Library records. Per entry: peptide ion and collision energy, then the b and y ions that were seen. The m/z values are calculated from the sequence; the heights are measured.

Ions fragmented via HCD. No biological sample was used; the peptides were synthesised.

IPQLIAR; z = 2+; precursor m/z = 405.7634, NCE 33
175.119	83 = y_1
211.144	6 = b_2
246.156	13 = y_2
339.203	14 = b_3
349.221	61 = y_6^2
359.240	26 = y_3
472.324	90 = y_4
600.383	100 = y_5
697.436	46 = y_6

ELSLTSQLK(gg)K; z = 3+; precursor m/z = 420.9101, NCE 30
147.113	31 = y_1
243.134	19 = b_2
251.671	2 = y_3^2
315.700	5 = y_4^2
330.166	8 = b_3
359.216	19 = y_5^2
389.251	83 = y_2
409.740	33 = y_6^2
443.250	4 = b_4
466.282	9 = y_7^2
502.335	100 = y_3
509.798	3 = y_8^2
544.298	3 = b_5
630.393	46 = y_4
717.425	88 = y_5
818.473	94 = y_6

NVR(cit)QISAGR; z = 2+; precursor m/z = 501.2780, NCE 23
175.119	2 = y_1
214.119	90 = b_2
232.140	11 = y_2
303.178	14 = y_3
316.180	4 = y_6^2
371.204	19 = b_3
390.210	67 = y_4
394.722	61 = y_7^2
444.257	17 = y_8^2
499.262	12 = b_4
503.294	53 = y_5
612.346	8 = b_5
631.352	100 = y_6
699.378	1 = b_6
788.437	82 = y_7

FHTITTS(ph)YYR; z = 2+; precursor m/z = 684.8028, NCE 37
175.119	17 = y_1
285.135	100 = b_2
338.182	4 = y_2
386.182	14 = b_3
501.246	6 = y_3

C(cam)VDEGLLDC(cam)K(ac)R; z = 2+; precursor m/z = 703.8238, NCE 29
175.119	18 = y_1
260.106	27 = b_2
375.133	23 = b_3
504.176	9 = b_4
505.255	17 = y_3
620.282	33 = y_4
733.366	46 = y_5
846.450	14 = y_6
903.472	56 = y_7
1032.514	24 = y_8
1147.541	100 = y_9

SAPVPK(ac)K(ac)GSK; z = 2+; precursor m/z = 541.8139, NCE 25
159.076	4 = b_2
256.129	6 = b_3
355.198	5 = b_4
364.719	10 = y_6^2
462.779	100 = y_8^2
498.298	2 = y_9^2
728.430	37 = y_6
827.499	2 = y_7
924.551	7 = y_8

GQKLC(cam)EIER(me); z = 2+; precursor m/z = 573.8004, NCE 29
186.087	27 = b_2
189.135	15 = y_1
314.182	9 = b_3
318.177	5 = y_2
427.266	26 = b_4
431.261	9 = y_3
481.260	86 = y_7^2
545.290	4 = y_8^2
560.304	16 = y_4
587.297	4 = b_5
716.340	3 = b_6
720.334	89 = y_5
829.424	2 = b_7
833.419	100 = y_6
958.466	2 = b_8
961.514	45 = y_7

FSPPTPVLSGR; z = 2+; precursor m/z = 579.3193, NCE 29
235.108	1 = b_2
314.692	1 = y_6^2
413.743	3 = y_8^2
462.269	100 = y_9^2
628.378	5 = y_6
729.425	1 = y_7
826.478	6 = y_8
923.531	3 = y_9

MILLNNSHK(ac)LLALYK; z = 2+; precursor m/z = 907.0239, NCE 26
147.113	23 = y_1
245.132	38 = b_2
310.176	64 = y_2
358.216	49 = b_3
423.260	31 = y_3
494.297	41 = y_4
603.837	19 = b_10^2
607.381	18 = y_5
660.379	20 = b_11^2
671.878	32 = y_11^2
695.897	28 = b_12^2
720.465	8 = y_6
728.420	54 = y_12^2
784.962	100 = y_13^2
841.504	9 = y_14^2
890.571	18 = y_7
923.477	16 = b_8
1093.582	7 = b_9
1114.662	28 = y_9
1206.666	22 = b_10
1228.705	32 = y_10
1319.750	25 = b_11
1342.748	55 = y_11
1390.787	27 = b_12
1455.832	24 = y_12
1503.872	31 = b_13
1568.916	8 = y_13

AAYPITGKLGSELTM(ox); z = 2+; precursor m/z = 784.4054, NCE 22
143.081	1 = b_2
166.053	19 = y_1
267.101	19 = y_2
306.145	12 = b_3
380.185	5 = y_3
403.198	2 = b_4
509.228	2 = y_4
596.260	3 = y_5
617.329	3 = b_6
631.837	100 = y_12^2
653.281	3 = y_6
701.882	6 = b_14^2
713.368	24 = y_13^2
766.365	4 = y_7
951.482	8 = y_9
1052.529	13 = y_10
1188.626	3 = b_12
1262.666	21 = y_12
1301.710	4 = b_13
1402.758	4 = b_14

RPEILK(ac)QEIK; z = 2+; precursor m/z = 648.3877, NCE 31
147.113	38 = y_1
254.161	8 = b_2
260.197	41 = y_2
383.204	7 = b_3
389.239	6 = y_3
390.242	27 = b_6^2
454.272	17 = b_7^2
496.288	11 = b_4
517.298	7 = y_4
518.793	32 = b_8^2
570.337	3 = y_9^2
575.335	3 = b_9^2
609.372	27 = b_5
687.404	6 = y_5
779.477	41 = b_6
800.488	3 = y_6
907.536	27 = b_7
913.572	5 = y_7
1036.579	100 = b_8
1042.614	3 = y_8
1139.667	10 = y_9
1149.663	30 = b_9

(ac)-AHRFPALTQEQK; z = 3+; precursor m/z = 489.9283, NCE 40
147.113	63 = y_1
204.111	54 = b_3^2
251.114	22 = b_2
275.171	24 = y_2
277.645	71 = b_4^2
326.172	31 = b_5^2
361.690	69 = b_6^2
404.214	15 = y_3
407.215	100 = b_3
409.224	5 = y_7^2
418.232	12 = b_7^2
468.756	8 = b_8^2
532.273	5 = y_4
554.283	96 = b_4
609.336	19 = y_10^2
633.320	30 = y_5
651.336	7 = b_5
722.373	66 = b_6
746.404	9 = y_6
817.441	8 = y_7
835.457	20 = b_7
936.505	5 = b_8